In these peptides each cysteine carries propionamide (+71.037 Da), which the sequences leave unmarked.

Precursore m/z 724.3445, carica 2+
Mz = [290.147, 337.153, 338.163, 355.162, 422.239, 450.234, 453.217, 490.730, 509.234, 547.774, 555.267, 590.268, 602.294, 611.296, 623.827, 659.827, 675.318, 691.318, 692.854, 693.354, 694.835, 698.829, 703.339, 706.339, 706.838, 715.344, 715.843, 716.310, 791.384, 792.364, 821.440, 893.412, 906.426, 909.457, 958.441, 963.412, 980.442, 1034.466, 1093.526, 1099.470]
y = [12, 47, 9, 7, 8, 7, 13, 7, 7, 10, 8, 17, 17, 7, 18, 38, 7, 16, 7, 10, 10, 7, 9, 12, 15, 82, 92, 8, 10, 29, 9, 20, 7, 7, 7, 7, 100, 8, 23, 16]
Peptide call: EPQISTTTHYN(deam)R, probability 0.98
Modified residues: deamidation on N11; Molecular formula: C61H94N18O23; Monoisotopic mass: 1446.6739 Da; Error: +0.4 ppm; Share of listed intensity explained: 72%; Bonds covered: 10 of 11; Protein: Receptor-type tyrosine-protein phosphatase zeta (PTPRZ1, P23471); Organism: Homo sapiens; Precursor neutral mass: 1446.674 Da
Interpreted peaks: y_8 at 980.442; p-NH3(2+) at 715.843; p-H2O(2+) at 715.344; b_3-H2O at 337.153; y_11(2+) at 659.827; y_6 at 792.364; y_9 at 1093.526; y_7 at 893.412; y_10-H2O(2+) at 602.294; y_4 at 590.268; y_5 at 691.318; y_3 at 453.217; y_2 at 290.147; b_3 at 355.162; b_4-H2O at 450.234; y_8-NH3 at 963.412; y_10(2+) at 611.296; y_8(2+) at 490.730

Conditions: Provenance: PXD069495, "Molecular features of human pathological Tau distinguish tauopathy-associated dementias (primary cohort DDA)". This sample is of Homo sapiens origin. Recorded for this sample: material: cerebral cortex; clinical group: chronic traumatic encephalopathy; extract: sarkosyl-insoluble fraction. Proteins were cut into peptides with trypsin. Recorded on timsTOF Pro.